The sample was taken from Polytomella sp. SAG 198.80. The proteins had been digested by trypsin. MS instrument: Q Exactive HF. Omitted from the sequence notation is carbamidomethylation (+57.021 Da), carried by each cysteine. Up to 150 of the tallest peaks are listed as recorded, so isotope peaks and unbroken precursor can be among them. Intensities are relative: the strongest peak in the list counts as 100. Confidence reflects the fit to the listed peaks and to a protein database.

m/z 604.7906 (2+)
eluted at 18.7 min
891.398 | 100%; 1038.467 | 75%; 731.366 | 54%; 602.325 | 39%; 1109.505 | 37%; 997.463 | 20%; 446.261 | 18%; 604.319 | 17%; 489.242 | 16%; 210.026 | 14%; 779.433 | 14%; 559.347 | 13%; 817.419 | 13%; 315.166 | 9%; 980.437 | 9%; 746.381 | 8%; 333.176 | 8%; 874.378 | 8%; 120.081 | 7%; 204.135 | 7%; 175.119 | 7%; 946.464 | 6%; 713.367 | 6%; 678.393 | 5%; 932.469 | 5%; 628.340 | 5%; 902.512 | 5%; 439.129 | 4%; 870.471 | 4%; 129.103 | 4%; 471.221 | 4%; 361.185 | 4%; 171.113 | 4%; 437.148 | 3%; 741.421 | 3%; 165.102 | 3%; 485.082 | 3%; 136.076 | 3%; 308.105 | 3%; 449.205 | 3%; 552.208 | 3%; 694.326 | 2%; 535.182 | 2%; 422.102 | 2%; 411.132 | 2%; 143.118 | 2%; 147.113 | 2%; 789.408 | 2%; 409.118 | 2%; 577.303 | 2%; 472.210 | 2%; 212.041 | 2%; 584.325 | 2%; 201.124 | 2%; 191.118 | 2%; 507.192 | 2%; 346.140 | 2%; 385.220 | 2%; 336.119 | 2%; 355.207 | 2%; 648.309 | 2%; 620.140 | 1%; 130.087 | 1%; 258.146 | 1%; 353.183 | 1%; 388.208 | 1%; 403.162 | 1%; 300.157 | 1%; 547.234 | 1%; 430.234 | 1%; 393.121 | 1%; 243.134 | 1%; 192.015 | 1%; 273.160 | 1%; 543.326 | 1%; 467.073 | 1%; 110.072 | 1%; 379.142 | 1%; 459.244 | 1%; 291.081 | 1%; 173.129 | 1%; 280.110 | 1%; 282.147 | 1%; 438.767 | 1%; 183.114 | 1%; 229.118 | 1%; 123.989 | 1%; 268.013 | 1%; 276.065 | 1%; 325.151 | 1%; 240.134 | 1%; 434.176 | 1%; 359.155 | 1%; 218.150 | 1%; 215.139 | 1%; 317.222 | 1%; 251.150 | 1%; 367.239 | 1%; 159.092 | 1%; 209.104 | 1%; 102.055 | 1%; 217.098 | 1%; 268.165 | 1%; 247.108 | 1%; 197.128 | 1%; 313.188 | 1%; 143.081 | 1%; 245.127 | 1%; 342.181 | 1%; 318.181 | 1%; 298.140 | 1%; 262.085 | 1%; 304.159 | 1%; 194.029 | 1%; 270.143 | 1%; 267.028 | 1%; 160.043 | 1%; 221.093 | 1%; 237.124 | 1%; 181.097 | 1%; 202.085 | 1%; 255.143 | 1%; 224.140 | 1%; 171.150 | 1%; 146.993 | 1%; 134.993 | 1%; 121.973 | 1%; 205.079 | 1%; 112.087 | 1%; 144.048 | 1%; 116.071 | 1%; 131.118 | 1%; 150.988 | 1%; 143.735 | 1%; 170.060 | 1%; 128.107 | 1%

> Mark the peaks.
[(175.119, "y1"), (361.185, "y3"), (489.242, "y4"), (602.325, "y5"), (731.366, "y6"), (891.398, "y7"), (1038.467, "y8"), (1109.505, "y9"), (171.113, "b2"), (318.181, "b3"), (472.210, "y4-NH3"), (874.378, "y7-NH3"), (143.118, "a2"), (215.139, "internal-EI-CO"), (243.134, "internal-EI"), (280.110, "internal-FC-CO"), (308.105, "internal-FC"), (313.188, "internal-IQA"), (379.142, "internal-AFC"), (403.162, "internal-CEI"), (437.148, "internal-FCE"), (102.055, "imm(E)"), (112.087, "imm(R-NH3)"), (120.081, "imm(F)")]

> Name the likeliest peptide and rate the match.
#1 VAFCEIQADR	confident, 99%

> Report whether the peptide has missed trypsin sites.
No missed sites.

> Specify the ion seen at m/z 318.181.
m/z 318.181, ion b3, the first 3 residues (VAF), charge 1+.

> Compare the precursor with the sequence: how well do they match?
The theoretical m/z is 604.7901, which gives an error of +0.9 ppm.